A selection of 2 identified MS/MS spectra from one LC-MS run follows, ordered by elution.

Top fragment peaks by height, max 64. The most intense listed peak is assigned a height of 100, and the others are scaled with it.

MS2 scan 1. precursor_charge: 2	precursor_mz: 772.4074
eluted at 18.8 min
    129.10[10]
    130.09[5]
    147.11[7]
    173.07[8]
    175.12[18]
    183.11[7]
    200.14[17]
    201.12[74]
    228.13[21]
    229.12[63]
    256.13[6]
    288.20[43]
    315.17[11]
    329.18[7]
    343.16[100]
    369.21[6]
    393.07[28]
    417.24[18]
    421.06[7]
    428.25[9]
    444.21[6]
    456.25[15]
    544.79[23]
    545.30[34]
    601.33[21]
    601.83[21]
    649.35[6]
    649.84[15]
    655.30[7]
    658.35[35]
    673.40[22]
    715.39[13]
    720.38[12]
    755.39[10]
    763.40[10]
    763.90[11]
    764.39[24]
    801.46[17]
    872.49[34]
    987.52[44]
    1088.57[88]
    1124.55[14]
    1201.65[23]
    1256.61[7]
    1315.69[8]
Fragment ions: y1 (175.12); y2 (288.20); y3 (417.24); y4 (545.30); y5 (673.40); y6 (801.46); y7 (872.49); y8 (987.52); y9 (1088.57); y9++ (544.79); y10 (1201.65); y10++ (601.33); y11 (1315.69); y11++ (658.35); b2 (229.12); b3 (343.16); b4 (456.25); b11 (1256.61); y11-H2O++ (649.35); y11-NH3++ (649.84); b6-NH3 (655.30); a2 (201.12); a3 (315.17); a4 (428.25); parent-H2O++ (763.40); parent-NH3++ (763.90); int(LN-CO) (200.14); int(LN) (228.13); int(NLT) (329.18); int(NLTD) (444.21); y10++ isotope (601.83)
Peptide: DLNLTDAQKQQ[+0.9840]IR
Confidence in the match: 95%
PTMs: deamidation on Q11
Bonds covered: 11 of 12
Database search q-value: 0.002
From protein: Periplasmic chaperone Spy (spy, Q8XDZ4)

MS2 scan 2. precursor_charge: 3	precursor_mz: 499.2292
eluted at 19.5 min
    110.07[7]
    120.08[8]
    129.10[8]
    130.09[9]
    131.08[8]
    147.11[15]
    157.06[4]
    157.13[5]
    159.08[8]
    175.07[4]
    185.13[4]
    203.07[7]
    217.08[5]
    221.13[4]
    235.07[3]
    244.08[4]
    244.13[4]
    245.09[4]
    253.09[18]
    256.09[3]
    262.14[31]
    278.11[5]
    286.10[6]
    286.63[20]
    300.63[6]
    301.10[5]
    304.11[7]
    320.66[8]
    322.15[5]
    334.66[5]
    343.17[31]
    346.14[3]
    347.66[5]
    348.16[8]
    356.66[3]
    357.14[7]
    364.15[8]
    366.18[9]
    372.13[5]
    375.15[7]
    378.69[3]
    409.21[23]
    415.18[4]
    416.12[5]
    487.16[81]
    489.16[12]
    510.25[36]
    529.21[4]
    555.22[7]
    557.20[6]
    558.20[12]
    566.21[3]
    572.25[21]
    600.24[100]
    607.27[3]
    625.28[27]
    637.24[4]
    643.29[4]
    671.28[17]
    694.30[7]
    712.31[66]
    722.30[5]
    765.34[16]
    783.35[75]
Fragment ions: y1 (147.11); y2 (262.14); y3 (409.21); y4 (510.25); y5 (625.28); y6 (712.31); y6++ (356.66); y7 (783.35); b2 (235.07); b3 (372.13); b4 (487.16); b4++ (244.08); b5 (600.24); b5++ (300.63); y1-H2O (129.10); y1-NH3 (130.09); y2-H2O (244.13); y5-H2O (607.27); y6-H2O (694.30); y6-H2O++ (347.66); y7-H2O (765.34); a5 (572.25); int(AS-CO) (131.08); int(IA-CO) (157.13); int(AS) (159.08); int(SD-CO) (175.07); int(IA) (185.13); int(SD) (203.07); int(DT) (217.08); int(HD) (253.09); int(SDT-H2O) (286.10); int(SDT) (304.11); int(DTF-H2O) (346.14); int(DTF) (364.15); int(HDI) (366.18); int(ASDT) (375.15); int(M[+31.9898]HD) (416.12); int(M[+31.9898]HDI) (529.21); imm. H (110.07); imm. F (120.08)
Peptide: AM[+31.9898]HDIIASDTFDK
Confidence in the match: 90%
PTMs: dioxidation on M2
Bonds covered: 11 of 12
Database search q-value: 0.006
From protein: Periplasmic chaperone Spy (spy, Q8XDZ4)

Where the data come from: Species of origin: Escherichia coli. Digested with trypsin. Run on Orbitrap Astral.